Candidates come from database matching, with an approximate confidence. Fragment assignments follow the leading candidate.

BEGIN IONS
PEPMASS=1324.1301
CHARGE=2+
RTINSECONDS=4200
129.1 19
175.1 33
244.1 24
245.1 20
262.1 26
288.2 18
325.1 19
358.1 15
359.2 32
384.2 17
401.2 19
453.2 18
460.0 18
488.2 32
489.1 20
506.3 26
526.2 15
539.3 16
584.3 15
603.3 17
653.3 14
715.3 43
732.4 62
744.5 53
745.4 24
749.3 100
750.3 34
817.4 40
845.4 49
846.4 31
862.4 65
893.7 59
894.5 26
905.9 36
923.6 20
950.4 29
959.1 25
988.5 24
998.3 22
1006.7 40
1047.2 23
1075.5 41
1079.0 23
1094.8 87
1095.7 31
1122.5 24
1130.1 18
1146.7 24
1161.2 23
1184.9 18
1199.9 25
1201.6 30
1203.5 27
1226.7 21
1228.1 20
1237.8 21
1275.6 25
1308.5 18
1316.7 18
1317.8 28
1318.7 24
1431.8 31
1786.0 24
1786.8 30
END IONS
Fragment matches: 175.1: y(1) +R; 288.2: y(2) +I; 401.2: y(3) +I; 744.5: y(6) +SQQ; 988.5: y(8) +MI; 1075.5: y(9) +S; 1146.7: y(10) +A; 1317.8: y(12) +GN; 1431.8: y(13) +N; 1786.0: y(16) +PQE; 893.7: y(16) 2+; 262.1: b(2) +NF; 506.3: b(4) +DE; 749.3: b(6) +NE; 862.4: b(7) +I; 244.1: b(2)-H2O; 359.2: b(3)-H2O; 488.2: b(4)-H2O; 603.3: b(5)-NH3; 732.4: b(6)-NH3; 845.4: b(7)-NH3; 745.4: y(6) 13C; 750.3: b(6) 13C; 846.4: b(7)-NH3 13C; 1318.7: y(12) 13C; 1786.8: y(16) 13C
Leading candidate: NFDENEIPQENGNASMISQQIIR
Probability correct: 0.99
Error: +4.2 ppm; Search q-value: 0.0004; Protein's organism: Mus musculus; Observed mass: 2646.246 Da; Order not fixed by the main ion series: N1-F2, D3-E4, N5-E6, P8-E10, G12-N13, M16-I17, S18-Q20

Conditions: The sample comes from Mus musculus. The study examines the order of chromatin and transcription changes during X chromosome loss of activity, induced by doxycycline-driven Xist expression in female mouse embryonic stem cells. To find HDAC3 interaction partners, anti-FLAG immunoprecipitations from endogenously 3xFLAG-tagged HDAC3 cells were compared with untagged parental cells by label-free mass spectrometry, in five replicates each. Sample details: strain: TX1072 female embryonic stem cell line or derived clone; material: embryonic stem cell nuclear extract; extract: anti-FLAG immunoprecipitation, on-bead digest. Digest: trypsin. The mass spectrometer used was Orbitrap Fusion, with HCD as the fragmentation method. The fragment scans are low resolution (about ±0.5 m/z).